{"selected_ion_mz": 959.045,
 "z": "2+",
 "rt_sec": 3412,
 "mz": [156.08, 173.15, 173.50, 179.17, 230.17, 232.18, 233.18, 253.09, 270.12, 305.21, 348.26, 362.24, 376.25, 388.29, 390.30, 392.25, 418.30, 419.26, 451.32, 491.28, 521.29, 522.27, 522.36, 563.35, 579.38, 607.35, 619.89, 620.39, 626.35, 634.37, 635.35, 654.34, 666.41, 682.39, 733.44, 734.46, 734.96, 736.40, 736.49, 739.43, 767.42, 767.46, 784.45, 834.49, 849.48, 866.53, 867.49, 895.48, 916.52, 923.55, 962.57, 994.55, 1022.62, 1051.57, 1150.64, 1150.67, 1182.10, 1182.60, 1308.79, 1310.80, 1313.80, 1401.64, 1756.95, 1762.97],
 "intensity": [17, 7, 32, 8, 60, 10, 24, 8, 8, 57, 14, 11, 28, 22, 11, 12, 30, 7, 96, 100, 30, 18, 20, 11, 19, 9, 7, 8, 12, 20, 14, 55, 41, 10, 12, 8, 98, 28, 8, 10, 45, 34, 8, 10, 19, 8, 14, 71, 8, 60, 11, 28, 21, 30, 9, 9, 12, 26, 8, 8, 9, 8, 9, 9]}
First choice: (tmtpro)-ADYLQVGVTSQK(tmtpro)
P(correct): 90%
PTMs: a TMTpro tag on the N-terminus and a TMTpro tag on K12
Elemental formula: C73[13C]14H143N17[15N]4O26
Backbone bonds with an ion: 11 of 11
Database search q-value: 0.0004
Measured neutral mass: 1916.075 Da
Peaks accounted for:
m/z 305.21: intact tag
m/z 348.26: a1+
m/z 376.25: b1+
m/z 451.32: y1+
m/z 491.28: b2+
m/z 579.38: y2+
m/z 626.35: a3+
m/z 654.34: b3+
m/z 666.41: y3+
m/z 739.43: a4+
m/z 767.42: b4+
m/z 767.46: y4+
m/z 866.53: y5+
m/z 867.49: a5+
m/z 895.48: b5+
m/z 923.55: y6+
m/z 994.55: b6+
m/z 1022.62: y7+
m/z 1051.57: b7+
m/z 1150.64: b8+
m/z 1150.67: y8+

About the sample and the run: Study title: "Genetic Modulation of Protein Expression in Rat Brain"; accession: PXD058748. Origin (species): Rattus norvegicus. Conditions of this sample: material: whole brain. The proteins had been digested by trypsin. Fragment spectra were generated by HCD and measured on Orbitrap Fusion.